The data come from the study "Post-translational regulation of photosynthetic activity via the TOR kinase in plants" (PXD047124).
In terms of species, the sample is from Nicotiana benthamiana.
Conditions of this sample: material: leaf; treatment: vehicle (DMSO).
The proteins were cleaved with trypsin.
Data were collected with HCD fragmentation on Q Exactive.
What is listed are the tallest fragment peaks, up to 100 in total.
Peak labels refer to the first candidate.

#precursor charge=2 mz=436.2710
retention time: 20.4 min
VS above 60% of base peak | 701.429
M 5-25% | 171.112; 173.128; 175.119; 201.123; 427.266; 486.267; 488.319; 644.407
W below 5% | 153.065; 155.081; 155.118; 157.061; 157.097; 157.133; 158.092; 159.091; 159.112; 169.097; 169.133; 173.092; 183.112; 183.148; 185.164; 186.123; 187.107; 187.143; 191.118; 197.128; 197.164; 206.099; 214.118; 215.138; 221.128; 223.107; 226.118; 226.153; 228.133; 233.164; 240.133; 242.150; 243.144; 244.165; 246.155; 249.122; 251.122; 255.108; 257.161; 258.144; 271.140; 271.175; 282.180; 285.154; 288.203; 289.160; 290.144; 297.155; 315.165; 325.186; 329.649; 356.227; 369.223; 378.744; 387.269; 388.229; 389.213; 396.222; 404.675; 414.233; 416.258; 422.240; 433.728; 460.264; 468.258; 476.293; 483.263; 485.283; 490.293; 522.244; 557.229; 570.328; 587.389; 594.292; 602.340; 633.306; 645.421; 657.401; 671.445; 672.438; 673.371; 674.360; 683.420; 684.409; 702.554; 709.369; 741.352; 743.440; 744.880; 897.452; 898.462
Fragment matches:
- 175.12: y1+
- 288.20: y2+
- 387.27: y3+
- 488.32: y4+
- 587.39: y5+
- 644.41: y6+
- 701.43: y7+
- 171.11: b2+
- 228.13: b3+
- 285.15: b4+
- 158.09: y1-NH3+
- 271.18: y2-NH3+
- 683.42: y7-H2O+
- 684.41: y7-NH3+
- 257.16: a4+
- 427.27: parent-H2O++
- 157.10: GV internal
- 173.13: VT-CO internal
- 183.11: VT-H2O internal
- 201.12: VT internal
- 214.12: GGV internal
- 240.13: GVT-H2O internal
- 258.14: GVT internal
- 315.17: GGVT internal
Putative peptide: GIGGVTVLR, firm, 99%
Mods: none
Theoretical neutral mass: 870.5287 Da
Error: -1.4 ppm
Share of listed intensity explained: 61%
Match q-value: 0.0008
From protein: ATP-dependent (S)-NAD(P)H-hydrate dehydratase (LOC107801700, A0A1S4AVC2)
Neutral mass: 870.527 Da
Residues whose order the peaks leave open: G1-I2